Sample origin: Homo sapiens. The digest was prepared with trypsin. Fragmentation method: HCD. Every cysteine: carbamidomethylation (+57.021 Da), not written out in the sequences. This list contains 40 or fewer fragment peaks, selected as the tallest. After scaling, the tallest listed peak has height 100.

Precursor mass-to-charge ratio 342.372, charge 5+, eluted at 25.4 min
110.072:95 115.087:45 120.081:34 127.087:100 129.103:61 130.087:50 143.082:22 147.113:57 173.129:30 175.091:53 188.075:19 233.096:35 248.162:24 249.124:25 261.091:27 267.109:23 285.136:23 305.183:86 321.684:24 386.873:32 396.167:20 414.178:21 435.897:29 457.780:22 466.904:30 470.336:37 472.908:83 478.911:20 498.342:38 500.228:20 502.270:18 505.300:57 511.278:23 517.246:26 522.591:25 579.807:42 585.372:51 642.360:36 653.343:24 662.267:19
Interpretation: AAMEFHEHLHSIGTK
Est. probability: 99%
Calculated monoisotopic mass: 1706.8199 Da; Backbone bonds with an ion: 10 of 14; Protein: Inactive phospholipase C-like protein 2 (PLCL2, Q9UPR0); Species: Homo sapiens; Measured neutral mass: 1706.824 Da; Residues whose order the peaks leave open: E7-L9, S11-I12
Ion assignments: immonium H 110.072, a2+ 115.087, immonium F 120.081, y1-H2O+ 129.103, y1-NH3+ 130.087, b2+ 143.082, y1+ 147.113, int. ME-CO 233.096, y2+ 248.162, int. ME 261.091, int. HE 267.109, int. FH 285.136, y3+ 305.183, y6++ 321.684, y10+++ 386.873, int. EFH-H2O 396.167, int. EFH 414.178, y11+++ 435.897, y12+++ 478.911, y9-H2O++ 502.270, y5+ 505.300, y9++ 511.278, y13+++ 522.591, y10++ 579.807, y6+ 642.360, y11++ 653.343